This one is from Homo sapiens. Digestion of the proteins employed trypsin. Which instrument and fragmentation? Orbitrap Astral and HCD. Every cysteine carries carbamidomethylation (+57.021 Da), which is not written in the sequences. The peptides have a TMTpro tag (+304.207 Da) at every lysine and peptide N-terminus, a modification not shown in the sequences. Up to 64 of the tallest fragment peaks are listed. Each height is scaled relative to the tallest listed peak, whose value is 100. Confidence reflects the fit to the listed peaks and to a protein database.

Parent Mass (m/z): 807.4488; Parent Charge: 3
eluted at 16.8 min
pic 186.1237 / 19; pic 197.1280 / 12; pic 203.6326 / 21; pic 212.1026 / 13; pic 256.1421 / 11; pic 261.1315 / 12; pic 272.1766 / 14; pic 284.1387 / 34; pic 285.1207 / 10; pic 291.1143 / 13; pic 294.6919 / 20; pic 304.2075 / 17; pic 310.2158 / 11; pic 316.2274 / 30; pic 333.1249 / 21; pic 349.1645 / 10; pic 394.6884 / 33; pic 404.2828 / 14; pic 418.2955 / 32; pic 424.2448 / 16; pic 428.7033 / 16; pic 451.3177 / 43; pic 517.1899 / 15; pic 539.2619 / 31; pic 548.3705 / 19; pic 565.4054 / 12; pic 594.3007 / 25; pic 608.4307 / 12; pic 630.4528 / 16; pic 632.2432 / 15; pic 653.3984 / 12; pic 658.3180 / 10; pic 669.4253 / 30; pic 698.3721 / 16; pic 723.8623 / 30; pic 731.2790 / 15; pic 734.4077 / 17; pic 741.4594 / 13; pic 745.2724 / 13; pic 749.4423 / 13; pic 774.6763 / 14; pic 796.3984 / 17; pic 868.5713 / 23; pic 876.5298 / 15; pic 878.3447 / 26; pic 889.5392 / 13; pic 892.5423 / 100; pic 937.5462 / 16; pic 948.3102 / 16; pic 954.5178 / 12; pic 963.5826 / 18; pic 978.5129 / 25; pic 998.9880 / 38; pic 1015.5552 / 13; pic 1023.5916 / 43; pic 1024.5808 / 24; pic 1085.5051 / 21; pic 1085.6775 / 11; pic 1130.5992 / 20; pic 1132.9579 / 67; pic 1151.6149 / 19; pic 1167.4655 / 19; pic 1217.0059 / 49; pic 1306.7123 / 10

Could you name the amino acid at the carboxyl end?
Lysine, K.

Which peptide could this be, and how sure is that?
IVIFDMPWLM(+15.99)NAAFK 99%

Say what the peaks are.
b5 (892.5423), b6 (1023.5916), y1 (451.3177), b1 (418.2955), y3 (669.4253), b3 (630.4528), b8 (1306.7123)

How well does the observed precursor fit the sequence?
m/z calculated: 807.4504. Resulting error: -2.0 ppm.